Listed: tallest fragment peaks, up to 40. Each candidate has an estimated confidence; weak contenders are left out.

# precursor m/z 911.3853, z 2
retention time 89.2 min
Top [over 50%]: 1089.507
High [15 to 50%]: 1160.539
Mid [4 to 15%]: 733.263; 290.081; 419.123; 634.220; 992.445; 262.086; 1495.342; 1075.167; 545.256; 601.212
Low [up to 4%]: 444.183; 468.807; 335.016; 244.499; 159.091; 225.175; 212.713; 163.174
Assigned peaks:
y8	992.445
y9	1089.507
y9²⁺	545.256
y10	1160.539
b2	290.081
b3	419.123
b6	733.263
a2	262.086
int(PPDC[+57.0215]M)	601.212
W immonium	159.091
Possible sequences: {"C[+57.0215]EEGWAPPDC[+57.0215]MTQLK": "90%"}
Mods: carbamidomethylation on C1 and carbamidomethylation on C10; Elemental formula: C76H116N20O26S3; Calculated mass: 1820.7532 Da; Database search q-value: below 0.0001; From protein: Disintegrin and metalloproteinase domain-containing protein 15 (Adam15, O88839); Protein's organism: Mus musculus; Stretches of unproven order: C1-E2, G4-W5, P8-K15

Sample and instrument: Source organism: Mus musculus. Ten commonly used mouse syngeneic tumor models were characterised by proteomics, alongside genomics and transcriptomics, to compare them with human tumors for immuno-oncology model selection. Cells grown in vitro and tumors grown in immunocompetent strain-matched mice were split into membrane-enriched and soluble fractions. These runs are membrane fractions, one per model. Experimental condition: strain: LLCsr; tumor type: lung cancer; extract: membrane-enriched fraction. The proteins were cleaved with trypsin. Which instrument and fragmentation? Q Exactive and HCD.